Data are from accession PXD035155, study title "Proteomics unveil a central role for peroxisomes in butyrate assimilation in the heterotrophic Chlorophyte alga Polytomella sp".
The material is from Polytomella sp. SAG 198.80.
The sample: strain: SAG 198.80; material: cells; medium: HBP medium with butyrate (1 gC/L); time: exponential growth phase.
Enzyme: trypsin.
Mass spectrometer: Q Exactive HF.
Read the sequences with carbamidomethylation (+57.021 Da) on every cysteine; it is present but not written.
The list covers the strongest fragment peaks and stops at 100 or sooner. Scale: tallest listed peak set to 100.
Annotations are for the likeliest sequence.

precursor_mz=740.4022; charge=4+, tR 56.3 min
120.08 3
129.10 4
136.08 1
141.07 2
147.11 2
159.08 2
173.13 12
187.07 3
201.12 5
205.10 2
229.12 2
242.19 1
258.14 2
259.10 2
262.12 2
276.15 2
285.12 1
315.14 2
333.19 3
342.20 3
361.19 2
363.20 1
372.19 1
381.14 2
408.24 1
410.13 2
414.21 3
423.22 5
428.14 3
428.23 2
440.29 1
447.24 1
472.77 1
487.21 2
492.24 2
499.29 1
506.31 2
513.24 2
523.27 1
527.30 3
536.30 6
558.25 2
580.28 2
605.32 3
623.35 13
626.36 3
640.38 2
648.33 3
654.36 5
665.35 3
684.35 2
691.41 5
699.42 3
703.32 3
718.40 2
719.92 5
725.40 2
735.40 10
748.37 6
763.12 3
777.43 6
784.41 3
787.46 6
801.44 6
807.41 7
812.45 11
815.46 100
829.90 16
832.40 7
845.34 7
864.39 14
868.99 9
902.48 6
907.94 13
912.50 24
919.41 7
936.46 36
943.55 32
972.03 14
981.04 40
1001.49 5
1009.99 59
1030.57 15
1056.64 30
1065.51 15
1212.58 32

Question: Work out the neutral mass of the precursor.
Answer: 2957.580 Da, i.e. (m/z − 1.00728) × 4.

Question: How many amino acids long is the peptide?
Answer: Residue count: 28.

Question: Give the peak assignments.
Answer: y3 +TSR at 363.20; y4 +E at 492.24; y5 +L at 605.32; y6 +L at 718.40; y7 +P at 815.46; y7^2 at 408.24; y8 +K at 943.55; y9 +I at 1056.64; y12^2 +PEV at 691.41; y13^2 +G at 719.92; y15^2 +AN at 812.45; y16^2 +L at 868.99; y17^2 +S at 912.50; y18^2 +H at 981.04; y18^3 at 654.36; y19^2 +V at 1030.57; b2 +AD at 187.07; b6 at 558.25; y18-H2O^2 at 972.03; b5-NH3 at 428.14; a2 at 159.08; int(SL-CO) at 173.13; int(SL) at 201.12; int(ID) at 229.12; int(IK) at 242.19; int(SGN) at 259.10; int(SGNI) at 372.19

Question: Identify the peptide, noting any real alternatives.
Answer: {"ADSGNIDILVHSLANGPEVIKPLLETSR": 0.99}

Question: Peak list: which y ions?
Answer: y3, y4, y5, y6, y7, y8, y9, y12, y13, y15, y16, y17, y18 and y19.